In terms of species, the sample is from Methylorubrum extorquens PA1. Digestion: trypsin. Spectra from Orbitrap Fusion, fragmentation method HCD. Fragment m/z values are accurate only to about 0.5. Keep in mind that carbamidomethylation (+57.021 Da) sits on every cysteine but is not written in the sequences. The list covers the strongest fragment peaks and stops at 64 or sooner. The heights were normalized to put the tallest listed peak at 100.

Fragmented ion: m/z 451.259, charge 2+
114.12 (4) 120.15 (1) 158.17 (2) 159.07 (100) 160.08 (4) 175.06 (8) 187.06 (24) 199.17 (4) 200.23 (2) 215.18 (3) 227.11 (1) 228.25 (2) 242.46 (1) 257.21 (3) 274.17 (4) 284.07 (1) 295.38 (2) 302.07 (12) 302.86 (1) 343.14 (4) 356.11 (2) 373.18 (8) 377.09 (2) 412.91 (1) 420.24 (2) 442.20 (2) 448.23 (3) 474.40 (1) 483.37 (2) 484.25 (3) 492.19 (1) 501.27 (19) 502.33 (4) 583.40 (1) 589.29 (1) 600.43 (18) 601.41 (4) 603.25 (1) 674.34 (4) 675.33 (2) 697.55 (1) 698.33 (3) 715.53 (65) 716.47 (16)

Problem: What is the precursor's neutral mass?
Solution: Multiplying (m/z − 1.00728) by 2 gives a neutral mass of 900.503 Da.

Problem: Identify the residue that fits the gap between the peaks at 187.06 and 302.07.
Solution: Gap 115.01: aspartate (D), residue mass 115.03.

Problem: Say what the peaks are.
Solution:
- a2+, 159.07
- y1+, 175.06
- b2+, 187.06
- y2-NH3+, 257.21
- b3+, 302.07
- y3+, 373.18
- precursor-H2O++, 442.20
- y4-NH3+, 484.25
- y4+, 501.27
- y4+ 13C, 502.33
- y5+, 600.43
- y5+ 13C, 601.41
- y6-NH3+, 698.33
- y6+, 715.53
- y6+ 13C, 716.47

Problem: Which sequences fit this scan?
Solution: SVDVQVVR (prob. 99%)